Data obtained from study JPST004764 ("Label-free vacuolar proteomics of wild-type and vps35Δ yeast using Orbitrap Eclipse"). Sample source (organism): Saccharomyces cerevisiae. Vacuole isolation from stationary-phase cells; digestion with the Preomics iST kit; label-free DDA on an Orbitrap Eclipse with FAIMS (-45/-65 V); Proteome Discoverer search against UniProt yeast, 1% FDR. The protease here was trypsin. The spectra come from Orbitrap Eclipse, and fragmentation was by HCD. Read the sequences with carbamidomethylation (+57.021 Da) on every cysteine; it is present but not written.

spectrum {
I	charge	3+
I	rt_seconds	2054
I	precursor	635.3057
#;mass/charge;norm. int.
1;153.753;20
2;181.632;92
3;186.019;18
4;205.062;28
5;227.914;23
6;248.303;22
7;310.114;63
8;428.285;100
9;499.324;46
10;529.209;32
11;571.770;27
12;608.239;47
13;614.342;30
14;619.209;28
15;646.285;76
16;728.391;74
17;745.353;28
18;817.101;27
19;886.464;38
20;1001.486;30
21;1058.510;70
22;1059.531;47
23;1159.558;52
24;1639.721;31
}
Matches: {"GM(+15.99)GDVVAVTGDGTNDAPALK": 0.99}
Modifications: oxidation on M2 | Monoisotopic mass: 1902.8993 Da | Error: -2.1 ppm | Cleavages seen: 10 of 19 | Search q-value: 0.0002 | Organism: Saccharomyces cerevisiae | Residues whose order the peaks leave open: G1-M2, G3-A7, G12-T13, P17-K20
Explained peaks:
428.29  y4
646.29  b7
728.39  y7
1058.51  y11
1159.56  y12
499.32  y5
886.46  y9
1001.49  y10
614.34  y6
205.06  b2
745.35  b8
571.77  y12-NH3++